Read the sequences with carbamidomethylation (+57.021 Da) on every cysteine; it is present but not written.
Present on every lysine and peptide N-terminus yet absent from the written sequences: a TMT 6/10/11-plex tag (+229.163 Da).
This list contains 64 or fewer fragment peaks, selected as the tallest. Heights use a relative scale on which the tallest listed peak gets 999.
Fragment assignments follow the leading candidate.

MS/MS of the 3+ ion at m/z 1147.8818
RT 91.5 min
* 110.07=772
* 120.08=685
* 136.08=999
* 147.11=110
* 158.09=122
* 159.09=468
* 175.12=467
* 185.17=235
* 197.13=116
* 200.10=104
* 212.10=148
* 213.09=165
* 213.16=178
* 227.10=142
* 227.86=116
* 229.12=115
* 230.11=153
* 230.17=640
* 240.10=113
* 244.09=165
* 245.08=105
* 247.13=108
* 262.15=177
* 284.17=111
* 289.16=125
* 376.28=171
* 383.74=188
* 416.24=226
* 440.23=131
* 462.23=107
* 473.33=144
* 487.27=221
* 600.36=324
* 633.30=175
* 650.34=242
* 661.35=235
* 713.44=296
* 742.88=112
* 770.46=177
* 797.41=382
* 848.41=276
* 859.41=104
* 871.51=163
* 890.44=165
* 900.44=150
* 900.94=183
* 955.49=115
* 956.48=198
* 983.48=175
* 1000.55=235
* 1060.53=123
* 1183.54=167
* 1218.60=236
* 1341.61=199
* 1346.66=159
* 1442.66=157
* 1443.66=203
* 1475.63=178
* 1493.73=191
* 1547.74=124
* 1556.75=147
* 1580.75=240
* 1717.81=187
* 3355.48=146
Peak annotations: y1 175.12; y7 848.41; y11 1218.60; y12 1346.66; y13 1493.73; y14 1580.75; y15 1717.81; y15^2 859.41; b2 416.24; b3 487.27; b4 600.36; b5 713.44; b6 770.46; b7 871.51; b8 1000.55; y1-NH3 158.09; b13-CH4SO 1547.74; internal-QA 200.10; internal-LD 229.12; immonium H 110.07; immonium F 120.08; immonium Y 136.08; cleaved tag 230.17
Candidate: ADALLGTEM[Oxidation]YDDAIHSFQAALDLEESNTR, probability 99%
Modified residues: oxidation on M9
Mass error: -0.3 ppm
Share of listed intensity explained: 50%
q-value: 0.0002
Source protein: LD25575p (P58IPK, Q9VHA8)
Position in protein: 349-377
Species: Drosophila melanogaster
Measured neutral mass: 3440.624 Da

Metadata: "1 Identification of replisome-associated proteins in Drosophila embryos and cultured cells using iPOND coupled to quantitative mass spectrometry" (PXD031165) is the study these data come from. Sample: Drosophila melanogaster. EdU pulse (about 10 min) or thymidine chase (30 min), formaldehyde fixation, click biotinylation, streptavidin capture; trypsin digestion, TMT10plex labelling, MudPIT LC-MS/MS on Exploris 480 (embryos) or Q Exactive HF (S2 cells), Proteome Discoverer search results. Experimental condition: extract: iPOND streptavidin pull-down of EdU-labelled nascent chromatin; multiplexed conditions: EdU pulse and thymidine chase replicates. Peptides were produced with trypsin as the protease. MS2 fragmentation method: HCD.